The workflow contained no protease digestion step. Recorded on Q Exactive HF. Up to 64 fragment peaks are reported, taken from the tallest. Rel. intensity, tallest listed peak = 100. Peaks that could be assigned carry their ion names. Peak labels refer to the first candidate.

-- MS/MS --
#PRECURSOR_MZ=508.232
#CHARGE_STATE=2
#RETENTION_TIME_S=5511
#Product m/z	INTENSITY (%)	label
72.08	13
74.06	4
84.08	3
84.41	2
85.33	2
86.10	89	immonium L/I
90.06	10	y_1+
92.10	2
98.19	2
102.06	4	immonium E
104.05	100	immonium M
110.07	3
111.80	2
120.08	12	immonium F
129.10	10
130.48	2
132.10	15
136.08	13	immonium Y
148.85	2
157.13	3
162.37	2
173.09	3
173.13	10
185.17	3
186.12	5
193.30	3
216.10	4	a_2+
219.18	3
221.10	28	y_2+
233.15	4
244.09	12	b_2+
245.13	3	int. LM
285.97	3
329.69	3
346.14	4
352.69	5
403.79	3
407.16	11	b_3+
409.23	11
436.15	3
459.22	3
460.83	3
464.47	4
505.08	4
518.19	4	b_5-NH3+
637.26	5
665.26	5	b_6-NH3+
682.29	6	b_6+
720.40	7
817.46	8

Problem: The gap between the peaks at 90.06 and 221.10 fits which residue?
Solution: The difference is 131.04, which corresponds to methionine (M), residue mass 131.04.

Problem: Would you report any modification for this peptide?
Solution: No, none to report.

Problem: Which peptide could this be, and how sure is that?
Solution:
#1 NEYAGFLMA	98%